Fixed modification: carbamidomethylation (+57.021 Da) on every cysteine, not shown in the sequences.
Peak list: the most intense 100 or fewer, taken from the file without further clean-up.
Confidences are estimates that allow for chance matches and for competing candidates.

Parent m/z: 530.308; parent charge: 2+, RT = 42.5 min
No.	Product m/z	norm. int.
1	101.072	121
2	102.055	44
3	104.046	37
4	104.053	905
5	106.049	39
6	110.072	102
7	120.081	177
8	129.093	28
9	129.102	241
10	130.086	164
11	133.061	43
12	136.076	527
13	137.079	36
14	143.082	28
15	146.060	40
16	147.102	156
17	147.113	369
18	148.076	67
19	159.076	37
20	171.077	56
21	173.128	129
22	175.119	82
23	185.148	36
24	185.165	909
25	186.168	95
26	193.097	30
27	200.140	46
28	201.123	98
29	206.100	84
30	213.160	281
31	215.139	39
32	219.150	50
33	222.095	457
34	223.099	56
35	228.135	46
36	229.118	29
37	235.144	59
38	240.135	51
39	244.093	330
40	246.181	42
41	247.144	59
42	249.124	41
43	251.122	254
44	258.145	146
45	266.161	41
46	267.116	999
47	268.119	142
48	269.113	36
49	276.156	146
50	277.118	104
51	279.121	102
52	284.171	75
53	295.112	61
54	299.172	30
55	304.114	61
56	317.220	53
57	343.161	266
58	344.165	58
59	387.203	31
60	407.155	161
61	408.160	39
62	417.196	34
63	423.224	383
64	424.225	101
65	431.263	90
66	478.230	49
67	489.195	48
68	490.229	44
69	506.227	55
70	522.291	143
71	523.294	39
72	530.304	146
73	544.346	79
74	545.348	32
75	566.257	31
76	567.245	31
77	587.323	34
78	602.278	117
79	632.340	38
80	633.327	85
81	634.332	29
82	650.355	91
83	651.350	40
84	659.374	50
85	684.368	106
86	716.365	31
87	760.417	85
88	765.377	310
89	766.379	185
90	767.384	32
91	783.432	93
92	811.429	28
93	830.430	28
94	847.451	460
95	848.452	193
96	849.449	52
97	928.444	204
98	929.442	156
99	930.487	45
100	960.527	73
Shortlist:
1. VLSTDINAVK [confident, 99%]
Chemical formula: C46H82N12O16
Matched intensity: 30%
Bond coverage: 9 of 9
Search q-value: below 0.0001
Protein: Intraflagellar transport protein 121 (CHLRE_11g475000v5, A8JFR3)
Protein's organism: Chlamydomonas reinhardtii
What each peak is: a(2) at 185.165, y(8) at 847.451, y(1) at 147.113, b(2) at 213.160, internal DIN at 343.161, y(1)-H2O at 129.102, y(8) M+1 at 848.452, y(1)-NH3 at 130.086, precursor 2+ at 530.304, a(2) M+1 at 186.168, y(4) at 431.263, y(7) at 760.417, y(5) at 544.346, y(9) at 960.527, internal STD at 304.114, internal DIN M+1 at 344.165, y(3) at 317.220, y(8) M+2 at 849.449, y(6) at 659.374, y(2) at 246.181, internal LSTD at 417.196, y(5) M+1 at 545.348, internal INA at 299.172, y(8)-NH3 at 830.430

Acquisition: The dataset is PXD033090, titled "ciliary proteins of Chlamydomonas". The material is from Chlamydomonas reinhardtii. The sample: strain: 21gr (CC-1690, mt+); genotype: wild type; material: cilia. The peptides result from digestion with trypsin. Measured on Q Exactive HF (HCD).